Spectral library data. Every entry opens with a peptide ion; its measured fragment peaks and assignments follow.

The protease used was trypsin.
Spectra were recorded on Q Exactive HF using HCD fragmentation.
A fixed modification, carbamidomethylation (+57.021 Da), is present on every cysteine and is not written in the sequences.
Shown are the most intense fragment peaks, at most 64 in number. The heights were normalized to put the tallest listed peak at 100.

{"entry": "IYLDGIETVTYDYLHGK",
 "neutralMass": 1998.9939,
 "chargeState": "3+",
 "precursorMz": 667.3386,
 "peak_mz": [120.081, 129.102, 130.064, 130.086, 136.076, 143.118, 147.112, 157.097, 157.134, 159.092, 171.113, 173.128, 175.119, 183.113, 183.149, 185.164, 187.145, 197.128, 199.181, 201.123, 204.134, 207.113, 211.145, 213.160, 215.140, 228.697, 229.118, 233.165, 235.107, 237.123, 240.134, 243.133, 249.159, 258.144, 277.155, 286.140, 300.153, 334.177, 341.192, 353.220, 369.173, 371.231, 415.183, 454.277, 498.217, 516.226, 597.286, 617.342, 732.367, 793.354, 862.437, 864.471, 895.431, 901.435, 905.470, 976.513, 993.495, 996.476, 1095.544, 1122.557, 1196.596, 1307.626, 1325.636, 1610.757],
 "abundance": [36, 26, 4, 6, 100, 6, 11, 4, 5, 7, 4, 18, 7, 5, 9, 9, 5, 4, 5, 15, 11, 5, 6, 4, 5, 4, 7, 5, 7, 5, 5, 4, 70, 9, 29, 15, 4, 6, 25, 4, 5, 10, 8, 7, 8, 4, 6, 11, 14, 4, 6, 4, 16, 4, 5, 5, 5, 35, 15, 9, 18, 4, 15, 4],
 "ann": ["", "y1-H2O", "", "y1-NH3", "Imm-Y", "internal GI-CO", "y1", "", "", "", "internal GI", "internal TV-CO", "", "internal TV-H2O", "", "", "", "", "", "internal TV", "y2", "", "", "", "internal IE-CO", "", "internal LD", "", "", "", "", "internal IE", "a2", "", "b2", "internal LDG", "internal GIE", "", "y3", "", "", "", "internal DGIE", "y4", "", "", "", "y5", "y6", "", "y15++", "", "y7", "", "b8", "", "", "y8", "y9", "", "y10", "y11-H2O", "y11", "y14"]}
Reliability: 99%

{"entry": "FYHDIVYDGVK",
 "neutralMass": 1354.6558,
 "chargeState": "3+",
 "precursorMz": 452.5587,
 "peak_mz": [120.081, 129.102, 130.066, 130.086, 136.075, 141.102, 143.118, 147.113, 157.097, 157.133, 159.092, 166.060, 173.128, 175.120, 183.113, 185.129, 185.164, 186.089, 186.123, 187.144, 191.118, 197.129, 199.180, 200.140, 201.123, 204.134, 215.138, 228.135, 229.155, 246.181, 253.093, 260.196, 279.096, 282.115, 301.128, 303.203, 304.161, 324.659, 336.118, 366.178, 389.183, 407.192, 416.154, 418.229, 448.196, 465.241, 495.297, 523.269, 527.356, 563.222, 581.292, 610.317, 648.312, 676.301, 680.363, 690.418, 691.387, 723.403, 775.380, 789.417, 790.424, 791.415, 824.452, 908.469],
 "abundance": [100, 45, 4, 24, 68, 4, 8, 39, 3, 8, 7, 3, 7, 11, 4, 4, 7, 3, 11, 10, 7, 4, 3, 4, 11, 5, 6, 4, 6, 5, 22, 4, 7, 9, 10, 24, 6, 7, 15, 5, 3, 7, 9, 19, 8, 4, 4, 5, 5, 45, 38, 7, 10, 18, 9, 6, 6, 5, 4, 4, 5, 8, 9, 5],
 "ann": ["Imm-F", "y1-H2O", "", "y1-NH3", "Imm-Y", "", "", "y1", "internal GV", "", "", "", "", "", "", "", "", "", "", "", "", "", "", "", "", "", "", "", "y2-NH3", "y2", "internal HD", "", "internal YD", "b4++", "internal YH", "y3", "", "", "internal YDG", "internal HDI", "", "", "internal YHD", "y4", "b3", "internal HDIV", "", "y9++", "", "b4", "y5", "", "a5", "b5", "y6", "", "", "", "b6", "", "", "", "", "y8"]}
Reliability: 99%

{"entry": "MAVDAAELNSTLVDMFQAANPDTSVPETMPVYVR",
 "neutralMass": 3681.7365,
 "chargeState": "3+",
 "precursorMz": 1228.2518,
 "peak_mz": [120.081, 121.286, 121.398, 129.102, 175.119, 203.085, 213.087, 227.101, 274.188, 276.134, 286.139, 314.135, 328.148, 357.178, 365.144, 383.153, 389.147, 417.181, 437.252, 454.231, 460.179, 472.241, 482.225, 488.215, 500.235, 546.283, 559.254, 589.226, 596.265, 633.372, 658.333, 688.296, 702.309, 764.414, 801.381, 865.461, 915.426, 994.508, 1002.464, 1047.483, 1068.479, 1074.535, 1085.498, 1086.487, 1091.554, 1103.510, 1179.521, 1190.622, 1198.581, 1216.597, 1277.655, 1292.623, 1315.658, 1316.656, 1344.630, 1378.700, 1430.687, 1493.744, 1572.775, 1590.784, 1593.757, 1704.846, 1705.826, 1775.873],
 "abundance": [7, 5, 3, 3, 8, 5, 5, 3, 3, 5, 3, 9, 3, 3, 3, 5, 4, 3, 3, 2, 3, 3, 7, 3, 4, 4, 5, 3, 4, 26, 3, 7, 3, 6, 6, 7, 4, 3, 3, 4, 2, 3, 4, 3, 100, 3, 3, 8, 4, 3, 7, 6, 3, 3, 7, 7, 4, 3, 3, 29, 4, 6, 5, 4],
 "ann": ["Imm-F", "", "", "", "y1", "b2", "internal PD", "internal PE", "y2", "internal FQ", "internal AVD", "internal PDT", "internal PET", "internal ELN", "", "", "", "b4", "y3", "", "", "", "", "b5", "internal PDTSV", "y9++", "b6", "", "", "y5", "", "b7", "", "y6", "b8", "y7", "b9", "y8", "b10", "", "", "y9-NH3", "b11-H2O", "b11-NH3", "y9", "b11", "", "y10", "b12-H2O", "b12", "y11", "", "b13", "b13 iso1", "", "y12", "b14", "y13", "y14-H2O", "y14", "", "y15", "", "y16"]}
Reliability: 99%